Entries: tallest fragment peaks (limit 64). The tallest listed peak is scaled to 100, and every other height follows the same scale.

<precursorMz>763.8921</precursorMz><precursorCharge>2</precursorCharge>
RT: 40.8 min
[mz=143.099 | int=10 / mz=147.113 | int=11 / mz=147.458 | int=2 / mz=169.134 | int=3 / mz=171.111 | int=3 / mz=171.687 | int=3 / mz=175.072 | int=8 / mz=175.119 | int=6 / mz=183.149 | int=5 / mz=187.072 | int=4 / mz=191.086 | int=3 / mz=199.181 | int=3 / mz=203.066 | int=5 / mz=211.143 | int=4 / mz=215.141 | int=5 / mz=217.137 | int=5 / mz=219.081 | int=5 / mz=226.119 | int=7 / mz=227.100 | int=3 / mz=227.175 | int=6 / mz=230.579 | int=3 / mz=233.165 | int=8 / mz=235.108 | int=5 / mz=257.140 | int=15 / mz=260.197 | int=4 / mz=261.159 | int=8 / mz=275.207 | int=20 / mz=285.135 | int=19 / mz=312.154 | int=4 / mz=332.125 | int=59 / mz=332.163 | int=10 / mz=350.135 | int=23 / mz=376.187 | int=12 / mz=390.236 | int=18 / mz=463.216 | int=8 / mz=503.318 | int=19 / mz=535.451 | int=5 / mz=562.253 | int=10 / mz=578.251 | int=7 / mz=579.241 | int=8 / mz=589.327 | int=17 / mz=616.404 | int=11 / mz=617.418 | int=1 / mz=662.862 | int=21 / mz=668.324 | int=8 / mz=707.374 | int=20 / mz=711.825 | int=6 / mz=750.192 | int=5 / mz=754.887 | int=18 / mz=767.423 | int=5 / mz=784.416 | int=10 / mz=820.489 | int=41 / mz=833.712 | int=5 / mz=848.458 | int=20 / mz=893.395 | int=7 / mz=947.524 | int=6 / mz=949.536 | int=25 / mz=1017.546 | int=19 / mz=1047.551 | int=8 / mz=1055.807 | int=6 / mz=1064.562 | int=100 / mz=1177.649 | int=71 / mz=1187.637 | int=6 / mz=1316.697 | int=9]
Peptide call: DSFLDEGFILDKK
Assignment confidence: 0.99
Theoretical neutral mass: 1525.7664 Da; Error: +2.1 ppm; Share of listed intensity explained: 65%; Cleavages seen: 10 of 12; Precursor neutral mass: 1525.770 Da; Stretches of unproven order: D1-S2, G7-F8
Assignments: {"147.113": "y1", "175.072": "a2", "187.072": "internal EG", "199.181": "internal IL-CO", "203.066": "b2", "227.175": "internal IL", "233.165": "internal FL-CO", "235.108": "internal SF", "261.159": "internal FL", "275.207": "y2", "332.125": "b3-H2O", "350.135": "b3", "376.187": "internal FLD", "390.236": "y3", "463.216": "b4", "503.318": "y4", "578.251": "b5", "589.327": "y10^2+", "616.404": "y5", "662.862": "y11^2+", "754.887": "p-H2O^2+", "820.489": "y7", "949.536": "y8", "1064.562": "y9", "1177.649": "y10"}

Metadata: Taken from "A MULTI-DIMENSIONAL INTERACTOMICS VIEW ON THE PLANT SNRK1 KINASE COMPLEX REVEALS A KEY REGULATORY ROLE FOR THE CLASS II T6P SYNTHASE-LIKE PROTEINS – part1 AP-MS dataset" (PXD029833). Organism of origin: Arabidopsis thaliana. Digestion enzyme: trypsin.